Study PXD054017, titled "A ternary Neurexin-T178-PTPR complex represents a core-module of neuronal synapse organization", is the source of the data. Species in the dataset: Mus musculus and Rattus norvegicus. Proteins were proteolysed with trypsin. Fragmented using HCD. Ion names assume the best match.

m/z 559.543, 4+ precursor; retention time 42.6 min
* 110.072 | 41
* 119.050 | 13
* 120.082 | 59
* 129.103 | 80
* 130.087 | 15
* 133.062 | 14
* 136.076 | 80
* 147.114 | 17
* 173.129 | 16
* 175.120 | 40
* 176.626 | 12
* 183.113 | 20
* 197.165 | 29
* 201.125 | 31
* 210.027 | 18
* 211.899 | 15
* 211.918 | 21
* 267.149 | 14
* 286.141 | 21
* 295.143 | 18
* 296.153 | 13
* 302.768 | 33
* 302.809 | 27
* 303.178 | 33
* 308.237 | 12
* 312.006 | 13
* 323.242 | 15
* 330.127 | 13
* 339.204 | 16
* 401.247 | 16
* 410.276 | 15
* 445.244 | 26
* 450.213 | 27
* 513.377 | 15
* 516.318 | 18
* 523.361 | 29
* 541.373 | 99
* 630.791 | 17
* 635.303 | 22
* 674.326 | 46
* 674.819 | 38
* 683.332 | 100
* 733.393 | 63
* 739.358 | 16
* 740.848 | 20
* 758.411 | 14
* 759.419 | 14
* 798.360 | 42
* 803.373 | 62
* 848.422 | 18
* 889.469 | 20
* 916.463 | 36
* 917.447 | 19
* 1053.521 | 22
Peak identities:
ion	m/z
y1 +R	175.120
y2 +Q	303.178
y5 +NQE	674.326
y6 +E	803.373
y7 +I	916.463
y8 +H	1053.521
y11 2+ +PTN	683.332
y12 2+ +D	740.848
y13 2+ +D	798.360
b5	541.373
y7-NH3 2+	450.213
y11-NH3 2+	674.819
b3-H2O	323.242
b4-H2O	410.276
b5-H2O	523.361
a5	513.377
internal LS-CO	173.129
internal LS-H2O	183.113
internal LS	201.125
immonium H	110.072
Peptide candidates:
1. KVLSLVDDPTNHIENQEQR, probability 99%
Protein: Large ribosomal subunit protein mL37 (Mrpl37, Q6AXT0)